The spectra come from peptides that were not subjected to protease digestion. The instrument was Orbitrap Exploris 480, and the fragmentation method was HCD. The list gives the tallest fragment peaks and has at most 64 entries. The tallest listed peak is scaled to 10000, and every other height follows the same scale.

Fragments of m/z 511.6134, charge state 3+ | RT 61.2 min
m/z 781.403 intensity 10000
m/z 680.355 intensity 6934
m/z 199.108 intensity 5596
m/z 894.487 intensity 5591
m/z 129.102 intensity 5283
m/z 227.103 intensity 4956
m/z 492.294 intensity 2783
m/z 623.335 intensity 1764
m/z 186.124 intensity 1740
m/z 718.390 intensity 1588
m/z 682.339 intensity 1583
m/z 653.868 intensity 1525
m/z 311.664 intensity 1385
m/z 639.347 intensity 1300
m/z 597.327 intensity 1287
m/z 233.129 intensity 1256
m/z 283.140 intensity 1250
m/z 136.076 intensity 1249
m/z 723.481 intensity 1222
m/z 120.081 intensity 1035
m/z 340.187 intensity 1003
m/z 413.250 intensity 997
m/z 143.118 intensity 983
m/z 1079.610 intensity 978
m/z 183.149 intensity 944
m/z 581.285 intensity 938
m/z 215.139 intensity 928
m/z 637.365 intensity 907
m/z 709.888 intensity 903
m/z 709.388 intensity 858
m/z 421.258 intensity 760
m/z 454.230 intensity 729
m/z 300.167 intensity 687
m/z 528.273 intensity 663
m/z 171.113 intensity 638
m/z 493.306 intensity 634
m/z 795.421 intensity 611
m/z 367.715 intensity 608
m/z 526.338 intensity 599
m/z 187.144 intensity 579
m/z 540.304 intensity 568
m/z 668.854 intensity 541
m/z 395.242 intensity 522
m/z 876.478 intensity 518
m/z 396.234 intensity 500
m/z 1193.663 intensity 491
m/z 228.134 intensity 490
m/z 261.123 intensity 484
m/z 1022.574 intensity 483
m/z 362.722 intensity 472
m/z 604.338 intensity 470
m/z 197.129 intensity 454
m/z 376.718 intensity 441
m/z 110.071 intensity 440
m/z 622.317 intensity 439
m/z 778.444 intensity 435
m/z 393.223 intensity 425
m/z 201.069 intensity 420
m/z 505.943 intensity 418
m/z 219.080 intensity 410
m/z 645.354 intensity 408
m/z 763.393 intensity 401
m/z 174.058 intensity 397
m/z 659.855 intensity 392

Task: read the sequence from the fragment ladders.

Neutral mass 1531.818 Da (precursor m/z 511.6134, 3+).

y series (read from the C-terminus; start 19.018, water plus a proton):
y? 421.258: +402.240 = a gap, left open
y? 492.294: +71.036 = A
y? 623.335: +131.041 = M
y? 680.355: +57.020 = G
y? 781.403: +101.048 = T
y? 894.487: +113.084 = L/I
y? 1022.574: +128.087 = K
y? 1079.610: +57.036 = G
How far from the last y ion to MH+? 453.22 = a gap, left open

Take a proton (1.007) as the start and read the b series from the N-terminus:
b2 227.103: +226.096 = a gap, perhaps E + P
b3 340.187: +113.084 = L/I
b4 454.230: +114.043 = N
b6 639.347: +185.117 = a gap, perhaps G + K

Combined: (226.096 Da)LNGKLTGMA(402.240 Da). These steps give only the mass of each gap. L = Leu or Ile.

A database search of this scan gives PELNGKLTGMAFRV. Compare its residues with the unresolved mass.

Gap 226.096 -> PE (226.095)
Gap 402.240 -> FRV (402.238)
Whole peptide: calculated 1531.818 Da, measured 1531.818.

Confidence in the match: 99%
Peak assignments: 120.081 -> imm(F), 186.124 -> internal GK, 187.144 -> internal LT-CO, 197.129 -> internal LT-H2O, 199.108 -> a2, 215.139 -> internal LT, 227.103 -> b2, 228.134 -> internal LN, 300.167 -> internal NGK, 311.664 -> b6-NH3^2, 340.187 -> b3, 367.715 -> b7-H2O^2, 376.718 -> b7^2, 413.250 -> internal LNGK, 421.258 -> y3, 454.230 -> b4, 492.294 -> y4, 505.943 -> p-NH3^3, 540.304 -> y10^2, 597.327 -> y11^2, 622.317 -> b6-NH3, 623.335 -> y5, 639.347 -> b6, 645.354 -> y12-NH3^2, 653.868 -> y12^2, 680.355 -> y6, 709.388 -> y13-H2O^2, 709.888 -> y13-H2O^2+i, 718.390 -> y13^2, 763.393 -> y7-H2O, 781.403 -> y7, 876.478 -> y8-H2O, 894.487 -> y8, 1022.574 -> y9, 1079.610 -> y10